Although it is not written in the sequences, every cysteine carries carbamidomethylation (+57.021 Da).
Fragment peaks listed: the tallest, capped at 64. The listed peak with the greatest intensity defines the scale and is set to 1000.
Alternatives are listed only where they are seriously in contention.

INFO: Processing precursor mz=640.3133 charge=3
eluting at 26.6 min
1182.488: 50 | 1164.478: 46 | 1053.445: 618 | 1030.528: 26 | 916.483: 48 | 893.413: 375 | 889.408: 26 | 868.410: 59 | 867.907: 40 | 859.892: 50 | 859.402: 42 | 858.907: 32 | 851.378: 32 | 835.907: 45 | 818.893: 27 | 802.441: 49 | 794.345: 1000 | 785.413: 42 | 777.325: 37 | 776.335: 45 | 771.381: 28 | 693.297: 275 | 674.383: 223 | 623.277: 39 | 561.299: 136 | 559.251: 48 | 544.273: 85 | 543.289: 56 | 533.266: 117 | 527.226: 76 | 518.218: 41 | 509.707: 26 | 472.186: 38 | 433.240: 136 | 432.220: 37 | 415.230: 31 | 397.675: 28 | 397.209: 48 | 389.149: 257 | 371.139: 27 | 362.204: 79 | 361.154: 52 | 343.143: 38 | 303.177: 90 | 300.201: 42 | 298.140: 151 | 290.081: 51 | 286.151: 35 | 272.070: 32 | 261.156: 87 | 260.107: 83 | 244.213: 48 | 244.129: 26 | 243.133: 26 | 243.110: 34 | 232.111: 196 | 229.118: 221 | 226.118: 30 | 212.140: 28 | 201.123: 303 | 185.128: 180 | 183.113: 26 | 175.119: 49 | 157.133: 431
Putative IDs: {"ALEM[+15.9949]KGDQNNQLQATNK": "99%"}
Mods: oxidation on M4 | Molecular formula: C77H131N25O30S | Error: -1.8 ppm | Intensity explained: 30% | Neutral mass: 1917.918 Da | Order not fixed by the main ion series: A1-L2, E3-Q8, N16-K17
Fragment ions: 261.156 is y2 | 362.204 is y3 | 433.240 is y4 | 561.299 is y5 | 674.383 is y6 | 802.441 is y7 | 916.483 is y8 | 1030.528 is y9 | 867.907 is y15^2 | 185.128 is b2 | 889.408 is b8 | 559.251 is b10^2 | 623.277 is b11^2 | 244.129 is y2-NH3 | 415.230 is y4-H2O | 543.289 is y5-H2O | 544.273 is y5-NH3 | 785.413 is y7-NH3 | 835.907 is y15-CH4SO^2 | 858.907 is y15-H2O^2 | 397.209 is b4-CH4SO | 286.151 is b5-H2O^2 | 157.133 is a2 | 859.402 is y15-H2O^2 isotope | 868.410 is y15^2 isotope
Looks chimeric with: VECVTCTEQR/2 at m/z 641.28, with 175.119 is y1 | 229.118 is b2 | 303.177 is y2 | 389.149 is b3 | 432.220 is y3 | 533.266 is y4 | 693.297 is y5 | 794.345 is y6 | 893.413 is y7 | 1053.445 is y8 | 1182.488 is y9

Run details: Source organism: Entamoeba histolytica HM-1:IMSS. Experimental condition: strain: HM-1:IMSS; material: trophozoites; genotype: HA-EhRacM overexpression; treatment: DSP crosslinking; medium: BIS medium; extract: anti-HA co-immunoprecipitation eluate. Proteolysis: trypsin. Mass spectrometer: Orbitrap Fusion Lumos.